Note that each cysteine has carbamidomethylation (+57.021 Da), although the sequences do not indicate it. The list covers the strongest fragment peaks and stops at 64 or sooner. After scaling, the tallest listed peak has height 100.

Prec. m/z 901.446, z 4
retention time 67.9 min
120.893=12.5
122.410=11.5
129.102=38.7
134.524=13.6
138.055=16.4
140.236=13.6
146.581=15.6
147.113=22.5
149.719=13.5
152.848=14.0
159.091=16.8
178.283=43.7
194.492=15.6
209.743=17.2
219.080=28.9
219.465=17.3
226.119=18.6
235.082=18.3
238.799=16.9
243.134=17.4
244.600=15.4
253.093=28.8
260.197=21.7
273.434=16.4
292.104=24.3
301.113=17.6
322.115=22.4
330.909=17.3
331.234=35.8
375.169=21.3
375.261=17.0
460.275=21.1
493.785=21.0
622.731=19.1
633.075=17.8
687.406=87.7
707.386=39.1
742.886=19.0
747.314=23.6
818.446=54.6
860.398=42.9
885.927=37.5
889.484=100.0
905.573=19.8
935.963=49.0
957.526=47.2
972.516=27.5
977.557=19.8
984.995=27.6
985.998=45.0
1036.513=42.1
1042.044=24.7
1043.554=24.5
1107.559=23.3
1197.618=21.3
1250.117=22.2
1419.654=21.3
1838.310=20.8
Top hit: DKMDAWLSGPNANKIEVVIANNDAM(+15.99)AMGAVEALK
Match confidence: 0.90
Modified residues: oxidation on M25
Intensity explained: 46%
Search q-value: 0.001
Protein: D-galactose/methyl-galactoside binding periplasmic protein MglB (mglB, P0AEE5)
Protein positions: 213-246
Peaks accounted for: [(129.102, "y1-H2O"), (147.113, "y1"), (159.091, "W immonium"), (226.119, "b2-H2O"), (260.197, "y2"), (301.113, "int(NDA)"), (331.234, "y3"), (375.169, "b3"), (460.275, "y4"), (687.406, "y7"), (747.314, "b6"), (818.446, "y8"), (860.398, "b7"), (885.927, "b16^2"), (889.484, "y9"), (972.516, "y10-CH4SO"), (984.995, "b18^2"), (1036.513, "y10"), (1043.554, "y11-CH4SO"), (1107.559, "y11")]

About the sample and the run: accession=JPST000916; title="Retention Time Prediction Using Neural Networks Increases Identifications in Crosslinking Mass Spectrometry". Species: Escherichia coli. Experimental condition: material: Fanconi anaemia monoubiquitin ligase complex; extract: SCX fractionation; fraction: SCX 16. Proteins were subjected to digestion with trypsin. Analysis was carried out on Q Exactive.